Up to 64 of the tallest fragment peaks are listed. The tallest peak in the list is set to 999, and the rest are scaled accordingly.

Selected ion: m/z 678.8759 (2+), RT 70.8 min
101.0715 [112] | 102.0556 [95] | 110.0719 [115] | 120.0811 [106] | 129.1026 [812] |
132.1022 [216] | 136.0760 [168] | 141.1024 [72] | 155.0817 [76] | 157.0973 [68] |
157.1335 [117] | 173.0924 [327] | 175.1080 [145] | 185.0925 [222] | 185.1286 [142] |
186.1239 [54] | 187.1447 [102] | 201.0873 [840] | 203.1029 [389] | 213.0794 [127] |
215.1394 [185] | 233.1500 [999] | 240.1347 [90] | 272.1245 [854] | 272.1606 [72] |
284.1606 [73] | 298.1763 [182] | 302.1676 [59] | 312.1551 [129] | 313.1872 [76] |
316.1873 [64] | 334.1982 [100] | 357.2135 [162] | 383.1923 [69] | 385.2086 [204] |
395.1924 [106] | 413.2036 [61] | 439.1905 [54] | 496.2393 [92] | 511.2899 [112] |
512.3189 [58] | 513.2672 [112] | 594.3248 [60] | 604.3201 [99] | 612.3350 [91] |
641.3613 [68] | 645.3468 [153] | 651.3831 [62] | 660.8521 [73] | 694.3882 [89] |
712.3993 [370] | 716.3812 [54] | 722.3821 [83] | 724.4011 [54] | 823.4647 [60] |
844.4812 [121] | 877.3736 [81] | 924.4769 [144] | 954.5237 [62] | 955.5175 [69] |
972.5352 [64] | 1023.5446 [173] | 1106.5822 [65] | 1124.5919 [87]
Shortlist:
#1 AEALQKAPDVTTL 0.99
PTMs: none; Calculated monoisotopic mass: 1355.7296 Da; Mass error: +5.6 ppm; Cleavages seen: 10 of 12; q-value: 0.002; Protein match: Nicastrin (NCSTN, Q92542); Residues: 309-321; Organism: Homo sapiens; Precursor neutral mass: 1355.737 Da; Stretches of unproven order: A1-E2, P8-D9
Matched peaks:
mz,ion
101.0715,Imm-Q
102.0556,Imm-E
132.1022,y1
157.1335,AL-CO internal
173.0924,a2
175.1080,TT-CO internal
185.0925,TT-H2O internal
185.1286,AL internal
201.0873,b2
203.1029,TT internal
215.1394,y2-H2O
233.1500,y2
272.1245,b3
312.1551,PDV internal
313.1872,ALQ internal
316.1873,y3-H2O
334.1982,y3
357.2135,a4
383.1923,APDV internal
385.2086,b4
413.2036,PDVT internal
496.2393,b5-NH3
513.2672,b5
604.3201,b12-H2O^2
641.3613,b6
645.3468,y6
694.3882,b7-H2O
712.3993,b7
716.3812,y7
844.4812,y8
924.4769,b9
954.5237,y9-H2O
955.5175,y9-NH3
972.5352,y9
1023.5446,b10
1106.5822,b11-H2O
1124.5919,b11

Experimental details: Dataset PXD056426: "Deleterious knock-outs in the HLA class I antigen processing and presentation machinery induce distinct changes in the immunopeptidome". Sample source (organism): Homo sapiens. Recorded for this sample: strain: HAP1; material: cultured cells; extract: HLA class I immunopeptides (W6/32 immunoprecipitation). The peptides were not produced by a protease digestion step. Tandem mass spectra were obtained on Q Exactive HF by means of HCD fragmentation.